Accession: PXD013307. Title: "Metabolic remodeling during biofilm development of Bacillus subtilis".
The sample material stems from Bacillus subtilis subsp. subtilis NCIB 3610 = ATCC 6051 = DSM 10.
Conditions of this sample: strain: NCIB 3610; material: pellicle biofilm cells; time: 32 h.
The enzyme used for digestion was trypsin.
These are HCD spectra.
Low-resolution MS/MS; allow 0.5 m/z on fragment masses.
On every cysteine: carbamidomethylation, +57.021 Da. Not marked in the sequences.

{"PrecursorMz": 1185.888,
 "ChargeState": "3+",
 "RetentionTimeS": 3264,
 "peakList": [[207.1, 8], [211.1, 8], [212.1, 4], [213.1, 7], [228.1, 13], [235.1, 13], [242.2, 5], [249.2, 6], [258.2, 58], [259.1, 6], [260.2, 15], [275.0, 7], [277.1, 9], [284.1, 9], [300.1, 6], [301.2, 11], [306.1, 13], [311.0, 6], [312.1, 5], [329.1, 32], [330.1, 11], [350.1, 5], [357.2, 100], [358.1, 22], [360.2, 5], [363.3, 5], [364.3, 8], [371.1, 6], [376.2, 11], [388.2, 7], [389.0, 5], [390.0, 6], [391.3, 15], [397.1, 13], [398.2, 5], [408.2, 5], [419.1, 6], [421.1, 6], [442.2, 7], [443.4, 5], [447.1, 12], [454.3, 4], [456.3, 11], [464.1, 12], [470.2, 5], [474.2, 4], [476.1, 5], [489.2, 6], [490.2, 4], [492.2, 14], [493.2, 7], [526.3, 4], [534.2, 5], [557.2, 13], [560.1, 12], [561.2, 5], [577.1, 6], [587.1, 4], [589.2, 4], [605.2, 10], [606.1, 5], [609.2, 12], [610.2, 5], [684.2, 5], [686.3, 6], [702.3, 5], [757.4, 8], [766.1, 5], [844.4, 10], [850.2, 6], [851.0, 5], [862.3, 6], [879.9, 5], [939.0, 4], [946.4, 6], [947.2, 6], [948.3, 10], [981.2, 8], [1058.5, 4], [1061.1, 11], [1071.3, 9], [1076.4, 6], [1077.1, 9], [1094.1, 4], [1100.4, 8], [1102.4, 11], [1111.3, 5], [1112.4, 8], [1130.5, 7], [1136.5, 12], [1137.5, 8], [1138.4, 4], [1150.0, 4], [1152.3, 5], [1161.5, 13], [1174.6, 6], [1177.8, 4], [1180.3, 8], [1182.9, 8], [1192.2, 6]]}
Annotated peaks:
ion	m/z
y3	357.2
b3	258.2
b4	329.1
y3 iso1	358.1
y2	260.2
b5	492.2
y5	557.2
y4	456.3
y8	844.4
b6	605.2
y7	757.4
b8-NH3	862.3
y20++	1174.6
b6 iso1	606.1
b7-NH3	702.3
b5-H2O	474.2
y10	1058.5
Top candidate: GEAAYLNCPMTEEEFDRFHEALTSAETVPLK, 0.99
Modified residues: only the fixed ones; Elemental formula: C155H235N39O53S2; Intensity explained: 35%; Cleavages seen: 12 of 30; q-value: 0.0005; Protein match: Methylenetetrahydrofolate--tRNA-(uracil-5-)-methyltransferase TrmFO (trmFO, P39815); Residues: 185-215; Protein's organism: Bacillus subtilis; Neutral mass: 3554.642 Da